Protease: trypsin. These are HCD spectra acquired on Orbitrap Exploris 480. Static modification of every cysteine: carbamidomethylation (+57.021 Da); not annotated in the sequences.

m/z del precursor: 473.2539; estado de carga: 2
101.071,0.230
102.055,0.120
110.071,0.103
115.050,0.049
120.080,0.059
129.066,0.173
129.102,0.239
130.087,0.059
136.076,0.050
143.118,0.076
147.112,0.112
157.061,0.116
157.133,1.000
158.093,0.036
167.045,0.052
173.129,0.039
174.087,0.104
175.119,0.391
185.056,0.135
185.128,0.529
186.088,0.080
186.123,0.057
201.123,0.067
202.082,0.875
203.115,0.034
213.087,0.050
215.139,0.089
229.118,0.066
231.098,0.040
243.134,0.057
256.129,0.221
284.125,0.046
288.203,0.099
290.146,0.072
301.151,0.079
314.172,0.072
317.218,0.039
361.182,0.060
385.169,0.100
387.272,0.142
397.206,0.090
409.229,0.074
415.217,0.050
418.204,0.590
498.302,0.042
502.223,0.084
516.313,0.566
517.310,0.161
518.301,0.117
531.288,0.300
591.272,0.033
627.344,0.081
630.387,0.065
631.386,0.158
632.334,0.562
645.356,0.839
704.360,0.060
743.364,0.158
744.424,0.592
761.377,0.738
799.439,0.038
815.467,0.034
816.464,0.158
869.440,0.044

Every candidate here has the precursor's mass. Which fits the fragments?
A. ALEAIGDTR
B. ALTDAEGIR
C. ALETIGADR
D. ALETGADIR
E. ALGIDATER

Select C (ALETIGADR). Match counts for b and y ions: 6 for A, 4 for B, 10 for C, 8 for D and 5 for E.

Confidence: 99%
Peak assignments: 157.133 a2; 761.377 y7; 418.204 y4; 632.334 y6; 185.128 b2; 175.119 y1; 531.288 y5; 743.364 y7-H2O; 102.055 Imm-E; 397.206 b4-H2O; 290.146 y2; 314.172 b3; 361.182 y3; 415.217 b4; 158.093 y1-NH3